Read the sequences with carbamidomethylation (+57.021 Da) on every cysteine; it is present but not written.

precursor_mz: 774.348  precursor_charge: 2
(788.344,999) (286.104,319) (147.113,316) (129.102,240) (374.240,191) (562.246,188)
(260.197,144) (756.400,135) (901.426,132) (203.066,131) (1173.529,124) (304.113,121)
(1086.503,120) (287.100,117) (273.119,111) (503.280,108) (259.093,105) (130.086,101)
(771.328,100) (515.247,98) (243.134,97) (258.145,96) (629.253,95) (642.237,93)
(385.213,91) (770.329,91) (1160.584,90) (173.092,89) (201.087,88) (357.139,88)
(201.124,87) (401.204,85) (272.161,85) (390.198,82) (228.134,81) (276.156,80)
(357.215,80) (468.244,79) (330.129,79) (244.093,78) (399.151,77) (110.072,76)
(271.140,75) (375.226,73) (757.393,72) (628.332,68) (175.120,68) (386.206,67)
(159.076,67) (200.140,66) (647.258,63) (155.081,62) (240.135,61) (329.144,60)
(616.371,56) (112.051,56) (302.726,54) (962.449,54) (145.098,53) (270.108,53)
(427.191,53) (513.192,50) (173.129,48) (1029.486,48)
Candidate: SDTASGGAIPEGDNEK [99%]
Elemental formula: C61H98N18O29; Bonds covered: 11 of 15; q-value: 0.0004; Protein: Probable cytochrome c 2.2 (cyc-2.2, Q23240); Protein's organism: Caenorhabditis elegans
Assigned peaks:
147.11,y1
276.16,y2
390.20,y3
562.25,y5
788.34,y7
901.43,y8
1029.49,y10
515.25,y10++
1086.50,y11
1173.53,y12
203.07,b2
304.11,b3
647.26,b8
129.10,y1-H2O
130.09,y1-NH3
258.15,y2-H2O
770.33,y7-H2O
286.10,b3-H2O
357.14,b4-H2O
629.25,b8-H2O
145.10,int. TA-CO
155.08,int. TA-H2O
159.08,int. AS
173.09,int. TA
244.09,int. NE
273.12,int. ASGG
287.10,int. GDN
399.15,int. PEGD
513.19,int. PEGDN
642.24,int. PEGDNE

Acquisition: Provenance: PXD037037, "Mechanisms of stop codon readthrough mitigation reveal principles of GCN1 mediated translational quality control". Species listed for the study: Caenorhabditis elegans and Homo sapiens. Protease for the digest: trypsin. Mass spectrometer Q Exactive HF, fragmentation HCD.